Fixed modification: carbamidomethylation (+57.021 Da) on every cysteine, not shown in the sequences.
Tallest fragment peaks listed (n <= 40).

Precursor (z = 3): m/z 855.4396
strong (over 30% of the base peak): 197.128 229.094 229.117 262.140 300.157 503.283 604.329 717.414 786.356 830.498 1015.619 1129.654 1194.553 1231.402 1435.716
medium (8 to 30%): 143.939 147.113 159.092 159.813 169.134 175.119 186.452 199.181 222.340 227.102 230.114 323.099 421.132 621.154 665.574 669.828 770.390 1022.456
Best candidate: NNQGATDHALDGQIDALILTQLDK - 90%
Calculated monoisotopic mass: 2563.2878 Da | Error: +3.6 ppm | Explained intensity: 50% | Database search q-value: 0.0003 | Protein match: Endocytosis protein end4 (MMYC01_200833, A0A175WHP1) | Organism: Madurella mycetomatis | Order taken from the database: Q3-L10, D11-I14, D15-L17, Q21-L22
Interpreted peaks: 717.414 -> y6; 604.329 -> y5; 830.498 -> y7; 1129.654 -> y10; 300.157 -> internal ALD; 229.117 -> internal LD; 503.283 -> y4; 229.094 -> b2; 262.140 -> y2; 1022.456 -> b10; 147.113 -> y1; 230.114 -> internal TQ

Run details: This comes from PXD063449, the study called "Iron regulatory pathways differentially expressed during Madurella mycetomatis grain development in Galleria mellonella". Organism of origin: Madurella mycetomatis. The sample: strain: MM55; material: mycelia; treatment: iron limitation; time: 7 days; medium: iron-deplete yeast nitrogen base with glucose and glutamine, pH 6.5; extract: SDS lysate, FASP tryptic digest. Peptides were produced with trypsin as the protease. Measured on Q Exactive (HCD).